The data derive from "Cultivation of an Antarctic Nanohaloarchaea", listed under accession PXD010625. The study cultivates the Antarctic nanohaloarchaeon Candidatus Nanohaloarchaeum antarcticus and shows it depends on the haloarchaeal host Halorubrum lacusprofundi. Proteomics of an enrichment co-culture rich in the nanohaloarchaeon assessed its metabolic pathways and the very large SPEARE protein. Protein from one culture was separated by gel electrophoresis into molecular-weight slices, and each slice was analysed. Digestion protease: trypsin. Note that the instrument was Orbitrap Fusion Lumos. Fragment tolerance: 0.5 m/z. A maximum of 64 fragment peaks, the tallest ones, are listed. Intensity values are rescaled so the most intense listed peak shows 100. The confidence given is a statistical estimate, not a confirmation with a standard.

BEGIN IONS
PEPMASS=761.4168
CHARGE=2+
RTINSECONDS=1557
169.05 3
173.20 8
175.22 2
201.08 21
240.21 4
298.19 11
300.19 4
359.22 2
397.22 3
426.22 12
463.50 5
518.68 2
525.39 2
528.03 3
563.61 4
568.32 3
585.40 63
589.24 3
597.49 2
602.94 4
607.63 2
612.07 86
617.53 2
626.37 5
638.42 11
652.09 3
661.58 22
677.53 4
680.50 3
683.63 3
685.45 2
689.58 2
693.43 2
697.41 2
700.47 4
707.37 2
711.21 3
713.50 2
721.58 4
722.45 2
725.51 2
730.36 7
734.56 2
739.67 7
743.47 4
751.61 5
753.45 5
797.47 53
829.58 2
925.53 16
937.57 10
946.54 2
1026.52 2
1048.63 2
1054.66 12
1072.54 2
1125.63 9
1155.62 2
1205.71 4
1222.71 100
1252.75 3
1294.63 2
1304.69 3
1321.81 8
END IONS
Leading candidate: TVVPAEKPDPELAR - 99%
Molecular formula: C67H112N18O22
Error: -0.5 ppm
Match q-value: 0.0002
Interpreted peaks: a2 173.20, y1 175.22, b2 201.08, b3 300.19, y3 359.22, b4 397.22, y8^2+ 463.50, y9^2+ 528.03, y5-NH3 568.32, y5 585.40, b6 597.49, y11^2+ 612.07, y12^2+ 661.58, y6 700.47, b7-H2O 707.37, b7 725.51, y7 797.47, y8 925.53, b9 937.57, y9 1054.66, y10 1125.63, y11-NH3 1205.71, y11 1222.71, y12-NH3 1304.69, y12 1321.81